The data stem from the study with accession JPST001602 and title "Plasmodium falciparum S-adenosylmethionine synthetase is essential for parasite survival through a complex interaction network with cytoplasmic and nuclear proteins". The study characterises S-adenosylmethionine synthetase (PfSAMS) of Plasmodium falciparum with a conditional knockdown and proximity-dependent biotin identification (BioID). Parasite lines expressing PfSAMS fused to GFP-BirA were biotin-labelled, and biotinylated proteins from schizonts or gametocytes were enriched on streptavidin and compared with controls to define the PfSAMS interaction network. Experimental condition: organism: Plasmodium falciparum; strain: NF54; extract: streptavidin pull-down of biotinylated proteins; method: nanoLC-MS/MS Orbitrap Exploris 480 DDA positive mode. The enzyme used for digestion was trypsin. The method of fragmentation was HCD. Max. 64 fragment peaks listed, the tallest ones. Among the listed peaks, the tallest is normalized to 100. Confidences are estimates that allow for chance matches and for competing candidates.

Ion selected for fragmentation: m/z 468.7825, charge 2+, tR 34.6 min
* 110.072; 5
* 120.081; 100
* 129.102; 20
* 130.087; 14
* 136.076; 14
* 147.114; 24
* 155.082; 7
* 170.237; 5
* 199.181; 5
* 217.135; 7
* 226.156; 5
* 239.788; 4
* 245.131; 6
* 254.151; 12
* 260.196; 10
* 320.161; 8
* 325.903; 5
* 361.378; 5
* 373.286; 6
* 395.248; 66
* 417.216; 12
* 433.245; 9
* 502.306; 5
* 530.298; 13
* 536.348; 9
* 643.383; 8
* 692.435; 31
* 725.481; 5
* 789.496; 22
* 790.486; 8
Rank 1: FPGVYLLK, near certain, 99%
PTMs: none; Chemical formula: C48H73N9O10; Monoisotopic mass: 935.5480 Da; Error: +2.6 ppm; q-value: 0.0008; Observed mass: 935.550 Da; Order not fixed by the main ion series: G3-V4
Peak labels: imm F = 120.081 | y7^2 = 395.248 | y6 = 692.435 | y1 = 147.114 | y7 = 789.496 | y1-18 = 129.102 | y1-17 = 130.087 | imm Y = 136.076 | int. PGVYL = 530.298 | int. PGVY = 417.216 | int. PGV = 254.151 | y2 = 260.196 | y4 = 536.348 | int. GVYL = 433.245 | int. PGVYLL = 643.383 | int. GVY = 320.161 | int. PG = 155.082 | a2 = 217.135 | b2 = 245.131 | y3 = 373.286